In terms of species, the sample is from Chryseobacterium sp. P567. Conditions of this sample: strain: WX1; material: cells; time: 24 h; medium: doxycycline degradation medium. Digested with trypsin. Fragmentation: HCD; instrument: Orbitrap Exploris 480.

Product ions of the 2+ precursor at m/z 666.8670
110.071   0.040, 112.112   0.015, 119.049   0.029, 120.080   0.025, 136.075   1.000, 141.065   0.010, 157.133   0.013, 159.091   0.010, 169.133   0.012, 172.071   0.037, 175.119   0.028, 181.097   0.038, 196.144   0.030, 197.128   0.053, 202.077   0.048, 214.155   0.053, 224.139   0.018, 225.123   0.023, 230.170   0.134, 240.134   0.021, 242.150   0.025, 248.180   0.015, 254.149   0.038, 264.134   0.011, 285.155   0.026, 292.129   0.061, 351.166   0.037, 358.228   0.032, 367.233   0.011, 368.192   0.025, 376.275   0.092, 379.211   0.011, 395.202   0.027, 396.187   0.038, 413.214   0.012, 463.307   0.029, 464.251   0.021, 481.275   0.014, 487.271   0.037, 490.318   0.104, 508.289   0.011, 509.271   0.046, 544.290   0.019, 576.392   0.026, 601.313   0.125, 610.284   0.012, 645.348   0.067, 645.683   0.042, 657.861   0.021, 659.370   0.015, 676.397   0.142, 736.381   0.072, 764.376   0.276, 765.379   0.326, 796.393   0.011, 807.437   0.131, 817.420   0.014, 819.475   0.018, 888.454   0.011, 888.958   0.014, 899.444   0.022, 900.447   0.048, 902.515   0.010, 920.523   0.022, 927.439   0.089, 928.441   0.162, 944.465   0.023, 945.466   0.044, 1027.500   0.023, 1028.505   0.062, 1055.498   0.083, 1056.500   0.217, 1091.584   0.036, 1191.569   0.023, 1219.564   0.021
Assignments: 159.091 [W immonium], 214.155 [a2], 224.139 [b2-H2O], 225.123 [b2-NH3], 230.170 [tag ion], 242.150 [b2], 376.275 [y1], 395.202 [b4-H2O], 396.187 [b4-NH3], 413.214 [b4], 490.318 [y2], 508.289 [b5-H2O], 509.271 [b5-NH3], 657.861 [precursor-H2O^2], 659.370 [y3-NH3], 676.397 [y3], 807.437 [y4], 920.523 [y5], 1091.584 [y7]
Ranking:
#1 QLGNIMWNK(+229.16) (99%)
Modified residues: a TMT 6/10/11-plex tag on K9
Monoisotopic mass: 1331.7223 Da
Precursor mass error: -2.1 ppm
Explained intensity: 21%
Cleavages seen: 6 of 8
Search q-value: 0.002
Order taken from the database: Q1-L2, G3-N4